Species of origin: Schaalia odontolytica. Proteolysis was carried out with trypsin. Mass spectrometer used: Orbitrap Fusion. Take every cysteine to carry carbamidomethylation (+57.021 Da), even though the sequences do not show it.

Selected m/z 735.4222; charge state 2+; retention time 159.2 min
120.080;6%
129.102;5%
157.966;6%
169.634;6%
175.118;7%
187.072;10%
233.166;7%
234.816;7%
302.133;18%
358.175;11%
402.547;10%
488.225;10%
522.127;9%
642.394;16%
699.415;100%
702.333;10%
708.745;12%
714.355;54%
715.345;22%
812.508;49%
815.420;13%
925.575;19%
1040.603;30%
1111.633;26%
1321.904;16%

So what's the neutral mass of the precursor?
Neutral mass: 1468.830 Da; formula: (m/z − 1.00728) × 2.

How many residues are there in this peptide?
Peptide length = 15 residues.

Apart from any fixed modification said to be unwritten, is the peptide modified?
No, nothing to report.

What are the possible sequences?
* ASTVADLIGGTPLVR	0.99

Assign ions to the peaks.
y1+ = 175.12, int(AD) = 187.07, y6+ = 642.39, y7+ = 699.42, y8+ = 812.51, y9+ = 925.58, y10+ = 1040.60, y11+ = 1111.63

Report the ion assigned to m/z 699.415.
That's y7+ at m/z 699.415, in other words the last 7 residues (GGTPLVR), charge 1+.

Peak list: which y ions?
y1, y6, y7, y8, y9, y10 and y11.

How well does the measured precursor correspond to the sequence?
Calculated m/z 735.4197 implies an error of +3.3 ppm.

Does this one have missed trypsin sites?
Zero missed sites.